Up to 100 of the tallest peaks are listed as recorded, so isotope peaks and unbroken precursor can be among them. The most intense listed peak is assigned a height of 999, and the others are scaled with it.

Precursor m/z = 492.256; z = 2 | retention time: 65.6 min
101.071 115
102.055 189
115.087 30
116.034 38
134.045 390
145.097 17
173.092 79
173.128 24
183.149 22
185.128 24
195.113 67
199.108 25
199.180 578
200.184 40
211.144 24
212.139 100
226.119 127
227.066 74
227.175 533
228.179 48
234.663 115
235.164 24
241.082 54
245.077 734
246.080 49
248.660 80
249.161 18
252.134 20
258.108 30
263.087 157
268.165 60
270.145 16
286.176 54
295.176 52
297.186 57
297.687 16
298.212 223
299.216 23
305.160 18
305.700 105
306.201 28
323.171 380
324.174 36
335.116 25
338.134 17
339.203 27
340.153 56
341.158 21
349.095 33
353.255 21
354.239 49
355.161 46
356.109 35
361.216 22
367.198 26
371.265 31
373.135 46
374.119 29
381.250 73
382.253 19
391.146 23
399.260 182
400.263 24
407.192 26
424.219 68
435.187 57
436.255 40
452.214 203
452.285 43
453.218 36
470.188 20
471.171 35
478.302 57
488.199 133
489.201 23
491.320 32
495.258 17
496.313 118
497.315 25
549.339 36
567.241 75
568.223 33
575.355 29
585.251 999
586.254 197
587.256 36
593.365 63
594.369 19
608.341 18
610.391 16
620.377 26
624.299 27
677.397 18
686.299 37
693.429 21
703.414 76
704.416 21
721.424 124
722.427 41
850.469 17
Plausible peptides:
* ILATPPQED - 99%
Formula: C43H70N10O16
Calculated mass: 982.4971 Da
Cleavages seen: 7 of 8
Source protein: Transketolase (TKT, P29401)
Neutral mass: 982.497 Da
Residues the ladder does not order: none
Peak labels:
585.25  y5
245.08  y2-H2O
199.18  a2
227.18  b2
134.05  y1
323.17  PPQ internal
298.21  b3
452.21  PPQE internal
586.25  y5 13C
102.06  imm(E)
399.26  b4
263.09  y2
488.20  y4
226.12  PQ internal
721.42  b7
496.31  b5
101.07  imm(Q)
173.09  AT internal
703.41  b7-H2O
567.24  y5-H2O
381.25  b4-H2O
424.22  TPPQ internal
195.11  PP internal
593.37  b6
268.17  LAT-H2O internal
478.30  b5-H2O
286.18  LAT internal
246.08  y2-H2O 13C
228.18  b2 13C
355.16  PQE internal
373.14  y3-H2O
722.43  b7 13C
200.18  a2 13C
116.03  y1-H2O
686.30  y6
587.26  y5 13C2
324.17  PPQ internal 13C
453.22  PPQE internal 13C
471.17  y4-NH3
568.22  y5-NH3
371.27  a4
258.11  QE internal
575.36  b6-H2O
374.12  y3-NH3
367.20  ATPP internal
497.32  b5 13C
199.11  TP internal
185.13  LA internal
400.26  b4 13C
299.22  b3 13C
391.15  y3
489.20  y4 13C
693.43  a7
704.42  b7-H2O 13C
470.19  y4-H2O
252.13  ATP-H2O internal
382.25  b4-H2O 13C
594.37  b6 13C
145.10  AT-CO internal
850.47  b8
270.15  ATP internal

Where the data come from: In terms of species, the sample is from Homo sapiens. Conditions of this sample: material: cells; strain: 143B.TK- and its rho0 derivative (mixed); method: SILAC labelling, Q Exactive; silac mix: rho0 cells versus parental 143B.TK- cells. Fragmented by HCD.